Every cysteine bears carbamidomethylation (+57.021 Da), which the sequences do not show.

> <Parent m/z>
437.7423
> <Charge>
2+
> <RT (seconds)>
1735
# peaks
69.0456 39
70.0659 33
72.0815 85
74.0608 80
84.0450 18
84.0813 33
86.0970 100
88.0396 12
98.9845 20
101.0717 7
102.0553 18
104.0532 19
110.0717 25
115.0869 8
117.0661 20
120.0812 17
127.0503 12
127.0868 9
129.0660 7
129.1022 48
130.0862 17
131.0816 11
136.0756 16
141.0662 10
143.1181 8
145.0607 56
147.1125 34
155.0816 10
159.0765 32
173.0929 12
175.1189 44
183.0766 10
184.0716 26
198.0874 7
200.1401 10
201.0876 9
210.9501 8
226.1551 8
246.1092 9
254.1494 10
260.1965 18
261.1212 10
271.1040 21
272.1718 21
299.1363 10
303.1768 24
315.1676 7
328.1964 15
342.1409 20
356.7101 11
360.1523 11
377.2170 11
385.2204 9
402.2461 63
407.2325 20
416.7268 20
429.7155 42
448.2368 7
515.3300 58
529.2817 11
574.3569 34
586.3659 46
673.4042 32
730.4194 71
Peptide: [Carbamyl]-TGSALVQR, probability 0.99
Modified residues: carbamylation on the N-terminus; Elemental formula: C35H63N13O13; Intensity explained: 57%; Cleavages seen: 7 of 7; Stretches of unproven order: none
Annotation: imm(V) (72.0815) | imm(T) (74.0608) | imm(Q-NH3) (84.0450) | imm(L/I) (86.0970) | imm(Q) (101.0717) | a1 (117.0661) | internal SA-CO (131.0816) | internal SA-H2O (141.0662) | b1 (145.0607) | internal SA (159.0765) | y1 (175.1189) | b2-H2O (184.0716) | a3 (261.1212) | b3-H2O (271.1040) | y2 (303.1768) | y6-H2O 2+ (328.1964) | b4-H2O (342.1409) | y7-H2O 2+ (356.7101) | b4 (360.1523) | y3-NH3 (385.2204) | y3 (402.2461) | y4 (515.3300) | y5 (586.3659) | y6 (673.4042) | y7 (730.4194)

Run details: Sample source (organism): Homo sapiens. Digestion enzyme: trypsin. MS/MS fragmentation: HCD.